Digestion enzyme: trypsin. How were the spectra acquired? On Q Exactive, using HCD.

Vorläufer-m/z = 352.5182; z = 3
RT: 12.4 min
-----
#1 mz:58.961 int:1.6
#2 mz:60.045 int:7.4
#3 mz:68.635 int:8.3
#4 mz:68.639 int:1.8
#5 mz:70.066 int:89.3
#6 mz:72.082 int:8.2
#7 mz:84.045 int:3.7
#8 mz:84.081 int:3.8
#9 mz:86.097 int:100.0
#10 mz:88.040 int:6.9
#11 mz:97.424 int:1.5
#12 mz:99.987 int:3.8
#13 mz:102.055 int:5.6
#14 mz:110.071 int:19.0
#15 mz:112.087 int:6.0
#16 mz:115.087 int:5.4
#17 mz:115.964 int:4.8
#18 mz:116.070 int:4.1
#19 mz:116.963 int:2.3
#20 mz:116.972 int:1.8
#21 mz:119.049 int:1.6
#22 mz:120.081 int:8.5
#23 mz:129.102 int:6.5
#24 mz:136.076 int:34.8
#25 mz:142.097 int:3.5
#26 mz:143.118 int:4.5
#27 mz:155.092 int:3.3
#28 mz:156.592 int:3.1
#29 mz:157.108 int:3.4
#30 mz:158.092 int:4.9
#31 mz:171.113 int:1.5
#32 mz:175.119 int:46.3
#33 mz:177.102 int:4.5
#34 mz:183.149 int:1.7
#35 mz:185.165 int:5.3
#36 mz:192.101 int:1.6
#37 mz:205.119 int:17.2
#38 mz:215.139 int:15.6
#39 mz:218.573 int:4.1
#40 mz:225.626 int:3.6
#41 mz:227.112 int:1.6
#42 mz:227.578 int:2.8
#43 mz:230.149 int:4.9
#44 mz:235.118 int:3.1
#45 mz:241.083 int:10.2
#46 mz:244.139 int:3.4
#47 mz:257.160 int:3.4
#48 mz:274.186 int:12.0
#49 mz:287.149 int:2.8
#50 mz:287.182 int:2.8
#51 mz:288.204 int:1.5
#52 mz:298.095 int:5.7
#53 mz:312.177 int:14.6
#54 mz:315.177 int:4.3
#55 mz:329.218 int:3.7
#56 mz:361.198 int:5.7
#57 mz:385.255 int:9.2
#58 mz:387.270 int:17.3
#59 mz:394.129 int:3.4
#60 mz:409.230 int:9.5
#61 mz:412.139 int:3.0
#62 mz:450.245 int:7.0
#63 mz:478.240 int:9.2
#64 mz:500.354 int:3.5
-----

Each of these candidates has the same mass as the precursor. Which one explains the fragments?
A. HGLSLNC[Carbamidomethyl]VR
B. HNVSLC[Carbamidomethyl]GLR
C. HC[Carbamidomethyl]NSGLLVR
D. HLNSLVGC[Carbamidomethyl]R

Candidate C, HC[Carbamidomethyl]NSGLLVR. How many b and y ions does each candidate match? 2 for A, 2 for B, 6 for C and 2 for D.

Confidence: 99%
Peak labels:
175.119: y1
274.186: y2
387.270: y3
500.354: y4
298.095: b2
412.139: b3
157.108: y1-H2O
158.092: y1-NH3
257.160: y2-NH3
394.129: b3-H2O
241.083: b4-H2O 2+
60.045: Imm-S
72.082: Imm-V
86.097: Imm-L/I
110.071: Imm-H
112.087: Imm-R-NH3